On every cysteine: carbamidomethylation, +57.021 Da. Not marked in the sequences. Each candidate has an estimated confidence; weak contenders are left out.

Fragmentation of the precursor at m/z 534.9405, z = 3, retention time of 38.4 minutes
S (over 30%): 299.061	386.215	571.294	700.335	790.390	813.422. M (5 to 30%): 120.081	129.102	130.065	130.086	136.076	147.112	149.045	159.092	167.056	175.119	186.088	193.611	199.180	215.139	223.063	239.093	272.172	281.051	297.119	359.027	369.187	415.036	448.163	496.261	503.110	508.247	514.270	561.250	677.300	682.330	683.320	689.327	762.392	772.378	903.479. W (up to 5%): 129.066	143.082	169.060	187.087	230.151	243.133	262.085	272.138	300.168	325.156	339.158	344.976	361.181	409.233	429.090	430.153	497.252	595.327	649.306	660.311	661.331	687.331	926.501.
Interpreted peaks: 175.119 [y1]; 386.215 [y3]; 193.611 [y3²⁺]; 514.270 [y4]; 571.294 [y5]; 700.335 [y6]; 813.422 [y7]; 926.501 [y8]; 687.331 [y11²⁺]; 230.151 [b2]; 677.300 [b5]; 339.158 [b5²⁺]; 790.390 [b6]; 903.479 [b7]; 272.138 [y2-NH3]; 369.187 [y3-NH3]; 496.261 [y4-H2O]; 497.252 [y4-NH3]; 682.330 [y6-H2O]; 772.378 [b6-H2O]; 508.247 [b8-NH3²⁺]; 762.392 [a6]; 186.088 [int GQ]; 215.139 [int IE-CO]; 243.133 [int IE]; 262.085 [int CT]; 300.168 [int WL]; 430.153 [int CTW-H2O]; 448.163 [int CTW]; 561.250 [int CTWL]; 159.092 [immonium W]
Match: TKCTWLIEGQPNR
Assignment confidence: 0.99
PTMs: only the fixed ones
Precursor mass error: +0.8 ppm
Explained intensity: 56%
Bond coverage: 8 of 12
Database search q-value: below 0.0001
From protein: Attractin (ATRN, O75882)
Residues: 156-168
Precursor neutral mass: 1601.800 Da

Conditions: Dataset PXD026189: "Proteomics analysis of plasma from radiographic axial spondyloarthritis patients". Organism(s): Homo sapiens. Sample conditions: material: depleted plasma; treatment: adalimumab; clinical group: axial spondyloarthritis, non-responder. Proteins were digested with trypsin. Measurements were performed with Q Exactive HF as the instrument.